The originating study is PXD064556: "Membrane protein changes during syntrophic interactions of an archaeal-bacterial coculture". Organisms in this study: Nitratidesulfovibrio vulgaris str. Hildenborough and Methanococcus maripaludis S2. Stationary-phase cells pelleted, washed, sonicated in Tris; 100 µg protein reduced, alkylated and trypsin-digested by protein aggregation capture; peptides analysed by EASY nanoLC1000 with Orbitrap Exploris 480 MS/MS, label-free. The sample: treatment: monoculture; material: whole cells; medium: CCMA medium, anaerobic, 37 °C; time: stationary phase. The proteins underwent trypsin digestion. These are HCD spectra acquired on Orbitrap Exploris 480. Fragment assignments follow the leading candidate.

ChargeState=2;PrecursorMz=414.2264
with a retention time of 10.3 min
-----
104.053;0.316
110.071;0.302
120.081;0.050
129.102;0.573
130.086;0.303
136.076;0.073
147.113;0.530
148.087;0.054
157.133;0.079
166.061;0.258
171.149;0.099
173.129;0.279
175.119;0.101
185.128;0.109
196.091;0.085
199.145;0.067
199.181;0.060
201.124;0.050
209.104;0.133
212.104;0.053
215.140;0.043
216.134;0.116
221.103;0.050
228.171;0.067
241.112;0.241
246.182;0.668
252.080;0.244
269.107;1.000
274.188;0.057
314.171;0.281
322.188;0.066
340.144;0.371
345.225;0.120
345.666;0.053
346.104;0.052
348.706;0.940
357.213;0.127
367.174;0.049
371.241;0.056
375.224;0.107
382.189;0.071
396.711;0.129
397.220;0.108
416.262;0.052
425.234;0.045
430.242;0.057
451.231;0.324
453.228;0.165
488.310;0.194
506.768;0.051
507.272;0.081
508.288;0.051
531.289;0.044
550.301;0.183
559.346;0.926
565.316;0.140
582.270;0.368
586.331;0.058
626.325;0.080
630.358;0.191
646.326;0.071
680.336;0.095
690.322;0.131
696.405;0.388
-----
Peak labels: 147.113 -> y1 +K; 246.182 -> y2 +V; 375.224 -> y3 +E; 488.310 -> y4 +I; 559.346 -> y5 +A; 696.405 -> y6 +H; 348.706 -> y6++; 269.107 -> b2 +MH; 340.144 -> b3 +A; 453.228 -> b4 +I; 582.270 -> b5 +E; 129.102 -> y1-H2O; 130.086 -> y1-NH3; 228.171 -> y2-H2O; 357.213 -> y3-H2O; 241.112 -> a2; 425.234 -> a4; 157.133 -> int AI-CO; 185.128 -> int AI; 209.104 -> int HA; 314.171 -> int AIE; 322.188 -> int HAI; 451.231 -> int HAIE; 104.053 -> Imm-M; 110.071 -> Imm-H
Putative peptide: MHAIEVK [99%]
Modifications: none | Error: +1.4 ppm | Matched intensity: 70% | Protein match: ABC transporter ATP binding protein family member (MMP0167, Q6M0V1) | Protein positions: 1-7 | Taxon: Methanococcus maripaludis | Observed mass: 826.438 Da | Residues the ladder does not order: none